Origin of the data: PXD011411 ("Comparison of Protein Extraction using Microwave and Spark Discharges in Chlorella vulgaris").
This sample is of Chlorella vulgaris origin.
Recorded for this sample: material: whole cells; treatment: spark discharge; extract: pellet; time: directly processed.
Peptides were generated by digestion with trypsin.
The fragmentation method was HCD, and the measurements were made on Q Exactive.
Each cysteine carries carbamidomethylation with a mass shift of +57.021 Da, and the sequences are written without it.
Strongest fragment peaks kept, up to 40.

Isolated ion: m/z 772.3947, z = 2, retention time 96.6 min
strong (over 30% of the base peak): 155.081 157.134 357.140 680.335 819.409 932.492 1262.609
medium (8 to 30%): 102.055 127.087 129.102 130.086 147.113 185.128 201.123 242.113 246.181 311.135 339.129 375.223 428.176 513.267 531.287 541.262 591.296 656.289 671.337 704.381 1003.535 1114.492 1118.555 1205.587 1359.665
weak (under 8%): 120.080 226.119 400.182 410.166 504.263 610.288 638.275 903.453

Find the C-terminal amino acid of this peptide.
Residue: lysine (K).

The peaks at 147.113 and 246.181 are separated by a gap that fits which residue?
Taking the difference yields 99.068, in agreement with valine (V), residue mass 99.068.

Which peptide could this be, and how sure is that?
ALPGSDALDLSEEVK (0.99)

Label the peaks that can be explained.
147.113: y1 +K, 246.181: y2 +V, 375.223: y3 +E, 504.263: y4 +E, 591.296: y5 +S, 704.381: y6 +L, 819.409: y7 +D, 932.492: y8 +L, 1003.535: y9 +A, 1118.555: y10 +D, 1205.587: y11 +S, 1262.609: y12 +G, 1359.665: y13 +P, 680.335: y13 2+, 185.128: b2 +AL, 541.262: b6, 129.102: y1-H2O, 130.086: y1-NH3, 157.134: a2, 513.267: a6, 127.087: int. PG-CO, 155.081: int. PG, 201.123: int. LS, 242.113: int. PGS, 357.140: int. PGSD, 428.176: int. PGSDA, 102.055: immonium E

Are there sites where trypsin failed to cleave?
None.

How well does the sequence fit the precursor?
The m/z should be 772.3961 in theory, so the error is -1.9 ppm.

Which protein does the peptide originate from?
Uncharacterized protein (D9Q98_005070, A0A9D4TNL1), residues 40 to 54.